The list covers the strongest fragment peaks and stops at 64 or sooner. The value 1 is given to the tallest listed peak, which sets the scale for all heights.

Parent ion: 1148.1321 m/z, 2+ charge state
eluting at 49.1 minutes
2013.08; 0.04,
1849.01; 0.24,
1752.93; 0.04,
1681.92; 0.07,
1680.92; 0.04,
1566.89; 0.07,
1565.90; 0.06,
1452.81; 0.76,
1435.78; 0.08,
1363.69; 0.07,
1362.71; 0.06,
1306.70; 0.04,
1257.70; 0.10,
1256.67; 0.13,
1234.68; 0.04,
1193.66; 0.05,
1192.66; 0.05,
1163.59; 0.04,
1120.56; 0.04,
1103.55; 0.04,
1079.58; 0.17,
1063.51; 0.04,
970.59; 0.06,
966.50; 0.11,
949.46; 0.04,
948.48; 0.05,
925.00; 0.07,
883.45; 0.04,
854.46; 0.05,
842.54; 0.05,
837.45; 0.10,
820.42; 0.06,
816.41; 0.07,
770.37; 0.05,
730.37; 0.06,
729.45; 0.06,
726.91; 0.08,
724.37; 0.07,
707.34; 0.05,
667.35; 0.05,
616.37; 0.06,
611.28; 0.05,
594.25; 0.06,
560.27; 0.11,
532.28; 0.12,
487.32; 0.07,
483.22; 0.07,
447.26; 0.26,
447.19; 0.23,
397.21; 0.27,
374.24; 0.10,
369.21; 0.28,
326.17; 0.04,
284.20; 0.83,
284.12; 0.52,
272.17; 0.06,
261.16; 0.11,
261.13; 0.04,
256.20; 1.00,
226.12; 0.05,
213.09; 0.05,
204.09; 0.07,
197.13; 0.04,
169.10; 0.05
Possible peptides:
  (+57.02)-LLYPADIPVGNDQLLEILNK	70%
Precursor neutral mass: 2294.250 Da
Peak annotations:
- 169.10: PA internal
- 197.13: PV internal
- 256.20: a2
- 261.13: YP internal
- 261.16: y2
- 284.12: PAD internal
- 284.20: b2
- 326.17: DIP internal
- 374.24: y3
- 397.21: PADI internal
- 447.19: YPAD internal
- 447.26: b3
- 483.22: PVGND internal
- 487.32: y4
- 611.28: PVGNDQ internal
- 616.37: y5
- 726.91: y13(2+)
- 729.45: y6
- 730.37: b6
- 842.54: y7
- 925.00: y17(2+)
- 970.59: y8
- 1256.67: y11
- 1435.78: y13-17
- 1452.81: y13
- 1565.90: y14
- 1680.92: y15
- 1681.92: y15 isotope
- 1849.01: y17

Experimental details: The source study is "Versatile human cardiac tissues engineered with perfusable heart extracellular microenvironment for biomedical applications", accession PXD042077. The sample comes from Sus scrofa domesticus. Decellularized porcine heart extracellular matrix (HEM) hydrogel, used as a scaffold for engineered human cardiac tissues, was profiled by bottom-up proteomics. The design tests reproducibility across production batches from one donor (A#1–A#3) and across different donor hearts (A, B, C). Porcine hearts decellularized and processed to ECM hydrogel; bottom-up proteomics digestion; LC-MS/MS on Q Exactive HF. Conditions of this sample: material: decellularized heart extracellular matrix hydrogel. Digestion enzyme: trypsin. For these measurements the instrument was Q Exactive HF and fragmentation was done by HCD.